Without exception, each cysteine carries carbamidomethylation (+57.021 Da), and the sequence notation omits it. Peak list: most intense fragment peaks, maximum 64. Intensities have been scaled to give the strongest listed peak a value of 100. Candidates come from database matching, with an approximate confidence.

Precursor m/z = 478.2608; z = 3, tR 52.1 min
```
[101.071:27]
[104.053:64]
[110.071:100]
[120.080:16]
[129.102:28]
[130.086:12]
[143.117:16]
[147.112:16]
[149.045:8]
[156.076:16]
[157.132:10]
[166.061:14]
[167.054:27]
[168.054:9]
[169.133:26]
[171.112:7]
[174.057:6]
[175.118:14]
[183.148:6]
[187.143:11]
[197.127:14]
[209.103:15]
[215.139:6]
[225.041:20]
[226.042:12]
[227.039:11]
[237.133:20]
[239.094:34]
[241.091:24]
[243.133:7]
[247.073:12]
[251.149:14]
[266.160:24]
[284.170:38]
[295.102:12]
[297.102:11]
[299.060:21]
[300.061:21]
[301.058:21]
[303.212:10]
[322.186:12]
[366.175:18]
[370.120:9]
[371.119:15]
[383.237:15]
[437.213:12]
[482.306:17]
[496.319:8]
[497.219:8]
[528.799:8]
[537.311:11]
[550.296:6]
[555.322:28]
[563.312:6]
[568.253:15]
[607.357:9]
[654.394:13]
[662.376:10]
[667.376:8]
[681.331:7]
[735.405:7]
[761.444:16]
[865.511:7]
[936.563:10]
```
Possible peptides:
* MDIHALQQIVHK, probability 0.99
Modified residues: none
Theoretical neutral mass: 1431.7657 Da
From protein: Succinate dehydrogenase/fumarate reductase, flavoprotein subunit (sdhA or nadB, A0A0K2G833)
Taxon: Nitrospira moscoviensis
Order not shown by the fragments: M1-D2
Ion assignments: 101.071: immonium Q | 104.053: immonium M | 110.071: immonium H | 129.102: y1-H2O | 130.086: y1-NH3 | 147.112: y1 | 247.073: b2 | 266.160: y2-H2O | 284.170: y2 | 322.186: internal IHA | 366.175: internal DIH | 383.237: y3 | 437.213: internal DIHA | 496.319: y4 | 497.219: b4 | 528.799: y9-NH3²⁺ | 537.311: y9²⁺ | 568.253: b5 | 607.357: y5-NH3 | 681.331: b6 | 735.405: y6-NH3 | 865.511: y7 | 936.563: y8

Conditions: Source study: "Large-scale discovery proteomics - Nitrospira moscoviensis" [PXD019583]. The sample was obtained from Nitrospira moscoviensis. Enzyme: trypsin. The instrument used was Q Exactive.